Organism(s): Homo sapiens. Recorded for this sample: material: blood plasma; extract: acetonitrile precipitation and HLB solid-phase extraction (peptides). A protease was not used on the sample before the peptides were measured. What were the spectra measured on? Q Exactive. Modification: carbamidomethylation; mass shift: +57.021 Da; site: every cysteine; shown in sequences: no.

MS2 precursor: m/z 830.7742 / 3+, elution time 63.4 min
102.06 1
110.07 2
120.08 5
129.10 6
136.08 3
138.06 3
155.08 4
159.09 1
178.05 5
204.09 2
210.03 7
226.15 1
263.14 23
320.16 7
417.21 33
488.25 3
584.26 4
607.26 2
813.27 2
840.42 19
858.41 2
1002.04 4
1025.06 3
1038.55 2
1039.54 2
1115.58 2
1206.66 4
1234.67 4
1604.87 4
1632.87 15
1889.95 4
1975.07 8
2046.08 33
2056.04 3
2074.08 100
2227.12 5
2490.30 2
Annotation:
y(2): 263.14
y(3): 320.16
y(4): 417.21
y(5): 488.25
y(8): 858.41
b(8): 840.42
b(16): 1632.87
b(18): 1889.95
b(19)^2: 1002.04
b(20): 2074.08
a(20): 2046.08
p: 2490.30
internal PG: 155.08
imm(F): 120.08
Leading candidate: DVSRPAVDPAANRLGLPCLAPGPF
Reliability: fairly confident, 90%
PTMs: only the fixed ones
Calculated mass: 2489.2849 Da
Share of listed intensity explained: 77%
Protein match: Neuropeptide W (NPW, Q8N729)
Residues: 142-165
Observed mass: 2489.301 Da
Residues whose order the peaks leave open: D1-D8, P9-L16, P17-C18, P23-F24